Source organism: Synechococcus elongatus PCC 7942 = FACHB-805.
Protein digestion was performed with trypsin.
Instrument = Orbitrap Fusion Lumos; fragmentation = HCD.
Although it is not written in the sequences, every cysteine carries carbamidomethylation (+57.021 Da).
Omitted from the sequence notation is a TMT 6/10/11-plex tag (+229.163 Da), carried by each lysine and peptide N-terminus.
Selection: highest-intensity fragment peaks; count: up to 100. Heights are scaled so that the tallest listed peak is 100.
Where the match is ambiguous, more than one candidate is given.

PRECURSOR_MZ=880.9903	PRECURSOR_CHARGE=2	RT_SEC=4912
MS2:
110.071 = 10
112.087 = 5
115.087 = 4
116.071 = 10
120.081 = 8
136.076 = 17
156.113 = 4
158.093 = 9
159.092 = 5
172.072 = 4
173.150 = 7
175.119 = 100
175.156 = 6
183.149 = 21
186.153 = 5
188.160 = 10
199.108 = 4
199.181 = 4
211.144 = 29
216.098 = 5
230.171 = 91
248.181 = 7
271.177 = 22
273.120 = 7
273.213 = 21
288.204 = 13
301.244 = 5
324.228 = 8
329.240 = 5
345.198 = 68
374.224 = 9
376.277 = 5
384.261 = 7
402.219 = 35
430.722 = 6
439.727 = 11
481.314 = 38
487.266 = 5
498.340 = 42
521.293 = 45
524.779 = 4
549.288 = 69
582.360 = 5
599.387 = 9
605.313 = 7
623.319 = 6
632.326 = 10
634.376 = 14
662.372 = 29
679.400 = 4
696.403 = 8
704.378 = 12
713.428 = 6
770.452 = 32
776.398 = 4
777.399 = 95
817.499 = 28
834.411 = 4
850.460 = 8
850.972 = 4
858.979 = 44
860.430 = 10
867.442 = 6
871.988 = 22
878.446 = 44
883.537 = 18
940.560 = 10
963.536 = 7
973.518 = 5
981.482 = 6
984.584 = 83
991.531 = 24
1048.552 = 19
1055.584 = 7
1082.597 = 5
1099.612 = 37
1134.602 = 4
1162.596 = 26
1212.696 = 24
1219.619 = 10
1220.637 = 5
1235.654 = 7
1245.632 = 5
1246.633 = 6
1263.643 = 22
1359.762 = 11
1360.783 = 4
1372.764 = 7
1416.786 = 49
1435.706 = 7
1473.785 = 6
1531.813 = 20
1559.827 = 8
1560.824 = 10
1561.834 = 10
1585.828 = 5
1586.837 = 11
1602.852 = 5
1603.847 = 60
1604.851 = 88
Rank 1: N[Deamidated]GFIDTIGNTPLIR - confident
Modified residues: deamidation on N1
Elemental formula: C76[13C]4H130N19[15N]O24
Mass error: -0.6 ppm
Protein match: cysteine synthase (Synpcc7942_0171, Q31RW6)
Position in protein: 49-62
Protein's organism: Synechococcus elongatus
Observed mass: 1759.966 Da
Residues whose order the peaks leave open: P11-L12
Peak assignments: 112.087 [R-NH3 immonium], 120.081 [F immonium], 158.093 [y1-NH3], 172.072 [GN internal], 175.119 [y1], 183.149 [PL-CO internal], 199.108 [TP internal], 211.144 [PL internal], 216.098 [NT internal], 230.171 [intact tag], 271.177 [y2-NH3], 273.120 [GNT internal], 288.204 [y2], 324.228 [PLI internal], 345.198 [b1], 374.224 [a2], 384.261 [y3-NH3], 402.219 [b2], 481.314 [y4-NH3], 498.340 [y4], 521.293 [a3], 549.288 [b3], 582.360 [y5-NH3], 599.387 [y5], 634.376 [a4], 662.372 [b4], 696.403 [y6-NH3], 713.428 [y6], 770.452 [y7], 777.399 [b5], 850.460 [a6], 860.430 [b6-H2O], 871.988 [prec-H2O++], 878.446 [b6], 883.537 [y8], 963.536 [a7], 973.518 [b7-H2O], 984.584 [y9], 991.531 [b7], 1048.552 [b8], 1099.612 [y10], 1134.602 [a9], 1162.596 [b9], 1212.696 [y11], 1235.654 [a10], 1245.632 [b10-H2O], 1246.633 [b10-H2O 13C], 1263.643 [b10], 1359.762 [y12], 1360.783 [y12 13C], 1416.786 [y13], 1473.785 [b12]